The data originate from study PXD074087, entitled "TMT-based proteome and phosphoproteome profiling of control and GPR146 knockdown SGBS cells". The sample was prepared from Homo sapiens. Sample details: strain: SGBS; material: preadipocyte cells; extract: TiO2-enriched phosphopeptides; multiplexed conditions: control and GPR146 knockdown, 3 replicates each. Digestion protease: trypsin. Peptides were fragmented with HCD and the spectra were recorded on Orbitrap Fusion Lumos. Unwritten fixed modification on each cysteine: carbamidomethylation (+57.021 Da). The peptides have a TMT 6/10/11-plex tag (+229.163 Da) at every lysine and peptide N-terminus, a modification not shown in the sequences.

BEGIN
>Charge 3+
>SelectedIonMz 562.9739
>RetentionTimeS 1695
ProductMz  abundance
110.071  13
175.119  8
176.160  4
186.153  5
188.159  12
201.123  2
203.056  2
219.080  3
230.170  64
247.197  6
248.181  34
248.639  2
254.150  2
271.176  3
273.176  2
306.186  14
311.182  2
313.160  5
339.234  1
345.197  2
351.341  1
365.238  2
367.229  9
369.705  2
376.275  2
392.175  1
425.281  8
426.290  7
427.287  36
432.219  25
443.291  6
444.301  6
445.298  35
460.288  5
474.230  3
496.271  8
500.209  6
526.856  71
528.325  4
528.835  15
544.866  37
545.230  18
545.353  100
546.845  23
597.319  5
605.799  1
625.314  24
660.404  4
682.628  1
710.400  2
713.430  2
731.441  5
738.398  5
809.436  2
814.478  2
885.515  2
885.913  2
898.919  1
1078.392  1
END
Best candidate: HEEIAM(+15.99)ATVTALR
Confidence in the match: near certain, 99%
Other candidates: none in contention
Formula: C69[13C]4H124N19[15N]O23S | Explained intensity: 26% | Source protein: Fructose-bisphosphate aldolase A (ALDOA, P04075) | Residues: 246-258 | Organism: Homo sapiens | Precursor neutral mass: 1685.900 Da | Residues whose order the peaks leave open: T8-V9, T10-L12
Peak identities:
175.119	y1 +R
460.288	y4 +TAL
660.404	y6 +TV
731.441	y7 +A
367.229	b1 +H
496.271	b2 +E
248.639	b2^2+
625.314	b3 +E
313.160	b3^2+
738.398	b4 +I
369.705	b4^2+
809.436	b5 +A
271.176	y2-17
713.430	y7-18
814.478	y8-64
885.515	y9-64
339.234	a1
597.319	a3
710.400	a4
110.071	immonium H
230.170	intact tag